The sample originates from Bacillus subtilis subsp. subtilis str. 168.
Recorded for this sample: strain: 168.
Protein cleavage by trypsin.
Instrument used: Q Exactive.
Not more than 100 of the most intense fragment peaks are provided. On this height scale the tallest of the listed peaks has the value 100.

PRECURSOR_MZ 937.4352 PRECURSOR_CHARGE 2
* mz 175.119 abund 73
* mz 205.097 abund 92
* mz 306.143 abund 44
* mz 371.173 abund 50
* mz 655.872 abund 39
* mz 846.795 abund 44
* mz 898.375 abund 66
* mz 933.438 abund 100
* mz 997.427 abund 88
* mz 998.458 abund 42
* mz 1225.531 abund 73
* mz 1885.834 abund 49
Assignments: 175.119 y1 +R; 898.375 y7; 997.427 y8 +V; 1225.531 y10 +EV; 205.097 b2 +GF; 306.143 b3 +T; 933.438 y8-CH4SO
Sequence: GFTTELEVVEGM[+15.9949]QFDR
Confidence: strong
Next best: nothing close
PTMs: oxidation on M12
Elemental formula: C81H124N20O29S
Backbone bonds with an ion: 6 of 15
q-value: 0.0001
Observed mass: 1872.856 Da